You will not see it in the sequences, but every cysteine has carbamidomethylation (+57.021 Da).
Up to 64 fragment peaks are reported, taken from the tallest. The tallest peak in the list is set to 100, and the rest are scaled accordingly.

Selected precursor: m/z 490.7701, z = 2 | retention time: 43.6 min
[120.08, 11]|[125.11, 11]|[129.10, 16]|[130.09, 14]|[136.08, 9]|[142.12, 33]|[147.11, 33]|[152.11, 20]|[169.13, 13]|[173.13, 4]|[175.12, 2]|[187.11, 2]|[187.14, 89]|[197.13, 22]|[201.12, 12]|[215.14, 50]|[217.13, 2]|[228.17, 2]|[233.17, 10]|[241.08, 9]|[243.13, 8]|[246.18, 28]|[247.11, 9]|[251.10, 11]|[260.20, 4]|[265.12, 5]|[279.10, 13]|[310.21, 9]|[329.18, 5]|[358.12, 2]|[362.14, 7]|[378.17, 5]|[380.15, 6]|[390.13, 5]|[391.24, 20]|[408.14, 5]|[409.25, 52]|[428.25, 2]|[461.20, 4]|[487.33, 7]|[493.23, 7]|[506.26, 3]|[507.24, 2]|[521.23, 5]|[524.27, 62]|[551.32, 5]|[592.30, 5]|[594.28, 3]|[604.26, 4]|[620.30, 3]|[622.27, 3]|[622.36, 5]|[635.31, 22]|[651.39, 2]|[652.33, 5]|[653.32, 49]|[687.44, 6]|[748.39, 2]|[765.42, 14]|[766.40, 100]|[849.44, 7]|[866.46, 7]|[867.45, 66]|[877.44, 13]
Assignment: LTLEN[Deamidated]YVK
Estimated confidence: almost certain, 99%
Modified residues: deamidation on N5
Elemental formula: C45H73N9O15
Calculated mass: 979.5226 Da
Bond coverage: 7 of 7
Organism: Homo sapiens
What each peak is:
y(6)	766.40
a(2)	187.14
y(7)	867.45
y(4)	524.27
y(3)	409.25
b(2)	215.14
y(5)	653.32
y(1)	147.11
y(2)	246.18
b(2)-H2O	197.13
y(5)-H2O	635.31
y(3)-H2O	391.24
y(1)-H2O	129.10
y(1)-NH3	130.09
internal-N[Deamidated]Y	279.10
internal-N[Deamidated]Y-CO	251.10
b(3)-H2O	310.21
imm Y	136.08
internal-LE	243.13
y(7)-H2O	849.44
internal-LEN[Deamidated]Y	521.23
internal-EN[Deamidated]Y-H2O	390.13
internal-EN[Deamidated]Y	408.14
internal-N[Deamidated]YV	378.17
y(4)-H2O	506.26
y(6)-H2O	748.39
y(2)-H2O	228.17
y(4)-NH3	507.24

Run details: The sample comes from Homo sapiens. The digest was prepared with trypsin. Spectra were acquired by HCD fragmentation.